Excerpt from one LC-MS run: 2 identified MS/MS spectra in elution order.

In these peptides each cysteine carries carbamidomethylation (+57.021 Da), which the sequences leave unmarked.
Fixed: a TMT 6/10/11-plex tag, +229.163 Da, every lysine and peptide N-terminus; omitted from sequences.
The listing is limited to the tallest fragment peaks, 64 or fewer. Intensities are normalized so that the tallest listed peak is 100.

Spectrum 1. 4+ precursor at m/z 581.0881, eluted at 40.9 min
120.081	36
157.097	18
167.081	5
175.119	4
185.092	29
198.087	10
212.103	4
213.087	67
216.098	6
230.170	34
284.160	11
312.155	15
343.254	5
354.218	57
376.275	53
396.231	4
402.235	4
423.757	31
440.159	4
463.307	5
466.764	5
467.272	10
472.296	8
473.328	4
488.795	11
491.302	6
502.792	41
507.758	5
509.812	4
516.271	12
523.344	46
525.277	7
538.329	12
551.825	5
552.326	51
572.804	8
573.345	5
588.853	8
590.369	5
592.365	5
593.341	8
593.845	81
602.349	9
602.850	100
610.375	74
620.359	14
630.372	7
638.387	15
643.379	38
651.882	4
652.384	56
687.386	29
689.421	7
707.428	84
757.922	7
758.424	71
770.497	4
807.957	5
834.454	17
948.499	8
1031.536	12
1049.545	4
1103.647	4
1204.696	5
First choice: SGKDSAVTVPDVPSFK (prob. 99%)
Cleavages seen: 11 of 15; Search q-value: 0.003; Protein match: Hemocyanin subunit 6 (K4EJG5)
Matched peaks: {"376.275": "y1", "523.344": "y2", "610.375": "y3", "707.428": "y4", "354.218": "y4++", "423.757": "b4++", "467.272": "b5++", "502.792": "b6++", "1103.647": "b7", "552.326": "b7++", "1204.696": "b8", "602.850": "b8++", "652.384": "b9++", "758.424": "b11++", "807.957": "b12++", "592.365": "y3-H2O", "689.421": "y4-H2O", "593.845": "b8-H2O++", "643.379": "b9-H2O++", "157.097": "int. PS-CO", "167.081": "int. PS-H2O", "185.092": "int. PS", "213.087": "int. PD", "284.160": "int. VPS", "312.155": "int. VPD", "120.081": "F immonium", "230.170": "cleaved tag"}

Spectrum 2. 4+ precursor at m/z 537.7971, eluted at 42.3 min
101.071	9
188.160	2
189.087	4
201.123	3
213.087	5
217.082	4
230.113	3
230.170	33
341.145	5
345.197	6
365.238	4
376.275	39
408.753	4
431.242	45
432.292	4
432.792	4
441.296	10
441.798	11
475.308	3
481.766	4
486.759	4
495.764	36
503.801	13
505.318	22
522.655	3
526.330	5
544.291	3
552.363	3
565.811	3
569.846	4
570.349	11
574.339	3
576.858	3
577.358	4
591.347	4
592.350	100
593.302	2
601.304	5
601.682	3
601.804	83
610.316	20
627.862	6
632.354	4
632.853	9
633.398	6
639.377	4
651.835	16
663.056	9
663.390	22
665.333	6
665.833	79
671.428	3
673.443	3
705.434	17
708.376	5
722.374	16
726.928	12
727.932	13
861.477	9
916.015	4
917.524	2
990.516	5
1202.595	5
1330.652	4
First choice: RNVFDEPDQLISEK (prob. 98%)
Cleavages seen: 9 of 13; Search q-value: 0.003; Protein match: Triosephosphate isomerase (E2IQA7)
Matched peaks: {"376.275": "y1", "505.318": "y2", "592.350": "y3", "705.434": "y4", "861.477": "b5", "431.242": "b5++", "990.516": "b6", "495.764": "b6++", "544.291": "b7++", "1202.595": "b8", "601.804": "b8++", "1330.652": "b9", "665.833": "b9++", "722.374": "b10++", "574.339": "y3-H2O", "486.759": "b6-H2O++", "189.087": "int. SE-CO", "201.123": "int. IS", "213.087": "int. PD", "217.082": "int. SE", "341.145": "int. PDQ", "101.071": "Q immonium", "230.170": "cleaved tag"}

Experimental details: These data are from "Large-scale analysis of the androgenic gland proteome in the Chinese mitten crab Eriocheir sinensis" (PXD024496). Taxon: Eriocheir sinensis. Proteome profiling of the androgenic gland of the Chinese mitten crab, part of a genome project that combined multiple omics to study sexual development. Androgenic gland samples from three crabs were analysed with no experimental groups. Proteolytic enzyme: trypsin. These are HCD spectra acquired on Q Exactive HF.